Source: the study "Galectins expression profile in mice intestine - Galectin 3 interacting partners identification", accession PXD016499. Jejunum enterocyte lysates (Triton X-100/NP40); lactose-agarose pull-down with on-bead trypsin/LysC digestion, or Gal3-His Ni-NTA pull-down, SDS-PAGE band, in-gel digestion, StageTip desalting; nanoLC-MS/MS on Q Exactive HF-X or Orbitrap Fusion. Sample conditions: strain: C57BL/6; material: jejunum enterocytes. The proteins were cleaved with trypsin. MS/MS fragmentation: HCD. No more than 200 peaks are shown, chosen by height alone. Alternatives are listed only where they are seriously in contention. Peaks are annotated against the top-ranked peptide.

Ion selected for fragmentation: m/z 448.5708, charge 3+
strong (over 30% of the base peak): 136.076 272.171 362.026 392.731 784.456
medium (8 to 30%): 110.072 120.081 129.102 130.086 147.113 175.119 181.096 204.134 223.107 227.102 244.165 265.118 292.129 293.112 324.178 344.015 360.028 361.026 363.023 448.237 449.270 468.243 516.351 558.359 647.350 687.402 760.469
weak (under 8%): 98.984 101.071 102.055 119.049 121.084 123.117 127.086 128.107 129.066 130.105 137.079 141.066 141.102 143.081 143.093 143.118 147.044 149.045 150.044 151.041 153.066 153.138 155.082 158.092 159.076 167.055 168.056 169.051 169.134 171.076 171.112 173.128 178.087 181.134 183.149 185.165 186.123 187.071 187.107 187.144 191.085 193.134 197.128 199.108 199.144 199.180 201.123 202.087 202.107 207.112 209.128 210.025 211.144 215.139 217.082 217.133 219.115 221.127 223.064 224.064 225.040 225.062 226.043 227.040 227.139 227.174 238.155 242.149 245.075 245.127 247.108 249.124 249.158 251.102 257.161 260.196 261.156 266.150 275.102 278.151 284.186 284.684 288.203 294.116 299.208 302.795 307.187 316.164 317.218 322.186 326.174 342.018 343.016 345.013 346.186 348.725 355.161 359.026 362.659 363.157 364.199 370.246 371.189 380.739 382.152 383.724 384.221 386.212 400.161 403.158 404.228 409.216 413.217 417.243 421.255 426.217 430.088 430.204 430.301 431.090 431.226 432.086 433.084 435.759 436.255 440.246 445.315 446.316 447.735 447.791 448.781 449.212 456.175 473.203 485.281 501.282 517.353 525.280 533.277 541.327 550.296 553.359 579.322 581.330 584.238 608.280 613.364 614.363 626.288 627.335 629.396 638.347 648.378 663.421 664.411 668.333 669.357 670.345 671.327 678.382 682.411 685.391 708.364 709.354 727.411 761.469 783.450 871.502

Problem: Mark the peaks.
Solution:
136.076  Imm-Y
129.102  y1-H2O
120.081  Imm-F
147.113  y1
516.351  y5
265.118  a2
760.469  y7
130.086  y1-NH3
293.112  b2
445.315  y4
663.421  y6
370.246  internal AGKI
584.238  b4
260.196  y2
275.102  b2-H2O
761.469  y7 isotope
257.161  internal AGK
380.739  y7 2+
501.282  internal PFAGK
101.071  Imm-Q
102.055  Imm-E
137.079  Imm-Y isotope
456.175  b3
614.363  internal PFAGKI
436.255  y8-NH3 2+
517.353  y5 isotope
121.084  Imm-F isotope
130.105  y1-H2O isotope
871.502  y8-NH3
294.116  b2 isotope
299.208  internal GKI
404.228  internal FAGK
316.164  internal PFA
446.316  y4 isotope

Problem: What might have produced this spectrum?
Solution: YEYQPFAGKIK
Assignment confidence: firm

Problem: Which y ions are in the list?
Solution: y1, y2, y4, y5, y6 and y7.